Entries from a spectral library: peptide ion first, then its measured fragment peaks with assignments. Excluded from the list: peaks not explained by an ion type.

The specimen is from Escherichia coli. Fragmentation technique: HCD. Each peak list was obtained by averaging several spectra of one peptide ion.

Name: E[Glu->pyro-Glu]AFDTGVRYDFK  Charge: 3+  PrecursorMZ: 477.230
#1 120.081 <999> <immonium F>
#2 294.181 <363> <y2>
#3 129.102 <284> <y1-H2O>
#4 147.113 <180> <y1>
#5 550.772 <167> <y9^2+>
#6 136.076 <154> <immonium Y>
#7 155.081 <149> <a2>
#8 493.258 <133> <y8^2+>
#9 130.086 <100> <y1-NH3>
#10 541.766 <65> <y9-H2O^2+>
#11 183.077 <65> <b2>
#12 442.735 <38> <y7^2+>
#13 624.306 <38> <y10^2+>
#14 276.171 <34> <y2-H2O>
#15 189.087 <28> <int DT-CO>
#16 884.459 <23> <y7>
#17 615.303 <22> <y10-H2O^2+>
#18 112.087 <19> <immonium R-NH3>
#19 217.080 <18> <int DT>
#20 302.150 <16> <a3>
#21 484.254 <14> <y8-H2O^2+>
Chance of being right: 0.99

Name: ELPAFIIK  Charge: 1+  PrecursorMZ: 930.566
#1 316.165 <999> <int PAF>
#2 86.097 <740> <immonium L/I>
#3 70.066 <695> <immonium P>
#4 558.293 <693> <b5>
#5 688.438 <556> <y6>
#6 169.097 <513> <int PA>
#7 671.375 <388> <b6>
#8 147.113 <305> <y1>
#9 373.281 <280> <y3>
#10 129.102 <266> <y1-H2O>
#11 393.212 <258> <b4-H2O>
#12 260.197 <257> <y2>
#13 520.349 <225> <y4>
#14 540.281 <204> <b5-H2O>
#15 411.223 <168> <b4>
#16 84.081 <111> <immonium K-NH3>
#17 530.294 <104> <a5>
#18 243.133 <96> <b2>
#19 120.081 <94> <immonium F>
#20 261.160 <75> <int FI>
Chance of being right: 0.99

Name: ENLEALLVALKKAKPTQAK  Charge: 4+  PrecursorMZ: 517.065
#1 592.379 <999> <y11^2+>
#2 641.912 <873> <y12^2+>
#3 544.307 <769> <y5>
#4 871.536 <546> <y8>
#5 698.456 <516> <y13^2+>
#6 743.438 <493> <y7>
#7 218.150 <410> <y2>
#8 147.113 <355> <y1>
#9 556.863 <305> <y10^2+>
#10 755.000 <243> <y14^2+>
#11 201.123 <229> <y2-NH3>
#12 855.039 <226> <y16^2+>
#13 999.630 <195> <y9>
#14 672.407 <195> <y6>
#15 272.658 <154> <y5^2+>
#16 447.258 <153> <y4>
Chance of being right: 0.99

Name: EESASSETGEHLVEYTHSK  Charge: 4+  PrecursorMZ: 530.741
#1 328.115 <999> <b3-H2O>
#2 700.845 <936> <y12^2+>
#3 863.427 <924> <y7>
#4 241.082 <908> <b2-H2O>
#5 234.145 <795> <y2>
#6 764.359 <778> <y6>
#7 231.098 <728> <a2>
#8 635.316 <515> <y5>
#9 976.511 <514> <y8>
#10 371.204 <483> <y3>
#11 147.113 <460> <y1>
#12 147.077 <417> <int SS-CO>
#13 472.252 <407> <y4>
#14 756.360 <370> <y13-H2O^2+>
#15 808.882 <363> <y14^2+>
#16 557.289 <356> <y9^2+>
#17 650.320 <355> <y11^2+>
#18 852.399 <322> <y15^2+>
#19 324.131 <280> <int GEH>
#20 175.072 <279> <int SS>
#21 251.151 <267> <int HL>
#22 259.093 <262> <b2>
#23 157.061 <215> <int SS-H2O>
#24 845.412 <208> <y7-H2O>
#25 216.135 <208> <y2-H2O>
#26 746.348 <207> <y6-H2O>
#27 399.152 <201> <b4-H2O>
#28 1113.568 <201> <y9>
#29 225.099 <201> <int HS>
#30 691.839 <196> <y12-H2O^2+>
#31 425.179 <187> <int TGEH>
#32 843.393 <163> <y15-H2O^2+>
Chance of being right: 0.99